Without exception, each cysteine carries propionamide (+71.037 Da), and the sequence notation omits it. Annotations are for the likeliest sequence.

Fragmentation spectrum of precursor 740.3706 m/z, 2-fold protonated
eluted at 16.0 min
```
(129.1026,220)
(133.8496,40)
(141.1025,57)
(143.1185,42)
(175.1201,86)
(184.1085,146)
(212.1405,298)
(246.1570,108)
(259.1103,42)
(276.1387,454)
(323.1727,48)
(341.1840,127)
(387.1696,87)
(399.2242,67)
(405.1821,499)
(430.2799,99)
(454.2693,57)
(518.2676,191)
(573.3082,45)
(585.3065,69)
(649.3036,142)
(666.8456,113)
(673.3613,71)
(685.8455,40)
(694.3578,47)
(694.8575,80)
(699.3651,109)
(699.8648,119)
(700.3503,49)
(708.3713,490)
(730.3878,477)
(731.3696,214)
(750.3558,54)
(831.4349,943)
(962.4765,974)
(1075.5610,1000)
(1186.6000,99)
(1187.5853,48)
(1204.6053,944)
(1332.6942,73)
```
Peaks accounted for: 175.1201 (y1), 212.1405 (b2-64), 246.1570 (y2), 259.1103 (b2-17), 276.1387 (b2), 341.1840 (b3-64), 387.1696 (b3-18), 405.1821 (b3), 430.2799 (y4), 454.2693 (b4-64), 518.2676 (b4), 585.3065 (b5-64), 649.3036 (b5), 673.3613 (y6), 708.3713 (precursor-64(2+)), 730.3878 (y7), 731.3696 (precursor-18(2+)), 750.3558 (b6), 831.4349 (y8), 962.4765 (y9), 1075.5610 (y10), 1186.6000 (y11-18), 1187.5853 (y11-17), 1204.6053 (y11), 1332.6942 (y12)
Call: M[Oxidation]KELMTGNEAIAR
Match probability: 0.99
PTMs: oxidation on M1 | Molecular formula: C60H106N18O21S2 | Calculated monoisotopic mass: 1478.7221 Da | Precursor mass error: +3.0 ppm | Intensity explained: 86% | Bond coverage: 10 of 12 | Observed mass: 1478.727 Da

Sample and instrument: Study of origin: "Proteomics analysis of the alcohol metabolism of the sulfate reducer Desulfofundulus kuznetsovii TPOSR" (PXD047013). The sample material stems from Desulfofundulus sp. TPOSR. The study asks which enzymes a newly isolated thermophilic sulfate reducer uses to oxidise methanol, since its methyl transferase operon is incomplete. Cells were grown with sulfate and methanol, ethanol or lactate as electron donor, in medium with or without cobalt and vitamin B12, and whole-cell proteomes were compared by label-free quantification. Recorded for this sample: strain: TPOSR (DSM 110707); genome: GCF_011393055.1; material: cells; treatment: lactate (20 mM) as electron donor; time: mid-exponential phase. Protein cleavage by trypsin. Data were collected with HCD fragmentation on Orbitrap Exploris 480.